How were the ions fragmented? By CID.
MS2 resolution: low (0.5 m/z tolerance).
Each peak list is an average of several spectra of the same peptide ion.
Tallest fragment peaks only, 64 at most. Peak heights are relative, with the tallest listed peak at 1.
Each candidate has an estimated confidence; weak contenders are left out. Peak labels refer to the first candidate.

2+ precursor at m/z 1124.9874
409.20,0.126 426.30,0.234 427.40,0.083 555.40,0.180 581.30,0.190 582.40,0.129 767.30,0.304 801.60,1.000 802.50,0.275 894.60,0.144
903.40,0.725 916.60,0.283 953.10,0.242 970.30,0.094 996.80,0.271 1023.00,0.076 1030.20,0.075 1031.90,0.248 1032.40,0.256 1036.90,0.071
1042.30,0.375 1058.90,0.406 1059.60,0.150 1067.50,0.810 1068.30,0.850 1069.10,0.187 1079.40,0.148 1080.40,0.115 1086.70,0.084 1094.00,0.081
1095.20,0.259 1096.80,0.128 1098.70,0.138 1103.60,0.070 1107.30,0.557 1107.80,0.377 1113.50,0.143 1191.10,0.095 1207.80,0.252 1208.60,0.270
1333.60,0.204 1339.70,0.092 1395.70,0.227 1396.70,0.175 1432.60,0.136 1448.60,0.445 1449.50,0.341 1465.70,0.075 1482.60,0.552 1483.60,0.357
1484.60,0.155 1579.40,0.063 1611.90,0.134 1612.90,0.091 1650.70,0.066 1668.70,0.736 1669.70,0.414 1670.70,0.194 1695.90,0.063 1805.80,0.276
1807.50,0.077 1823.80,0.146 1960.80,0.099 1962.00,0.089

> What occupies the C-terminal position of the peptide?
Arginine, written R.

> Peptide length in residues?
It has 21 residues.

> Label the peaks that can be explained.
409.20: y3-17 | 426.30: y3 or b5-18 | 555.40: y4 | 581.30: b6 | 767.30: b8 | 801.60: y6 | 802.50: y6 M+1 | 894.60: y16-18(2+) | 903.40: y16(2+) | 916.60: y7 | 953.10: y17(2+) | 996.80: y18(2+) | 1023.00: y19-18(2+) | 1032.40: y19(2+) | 1042.30: b11 | 1067.50: y20(2+) | 1079.40: y8 | 1080.40: y8 M+1 | 1113.50: b12 | 1207.80: y10 | 1333.60: b14 | 1395.70: y12 | 1396.70: y12 M+1 | 1448.60: b15 | 1449.50: b15 M+1 | 1465.70: y13-17 | 1482.60: y13 | 1483.60: y13 M+1 | 1611.90: y14 | 1612.90: y14 M+1 | 1650.70: y15-18 | 1668.70: y15 | 1669.70: y15 M+1 | 1805.80: y16 | 1823.80: b18 | 1960.80: b19 | 1962.00: b19 M+1

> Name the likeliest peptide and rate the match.
DAASVHGESGMAGYDFVEHNR
Est. probability: 0.99

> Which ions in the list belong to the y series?
y4, y6, y7, y8, y10, y12, y13, y14, y15, y16, y17, y18, y19 and y20.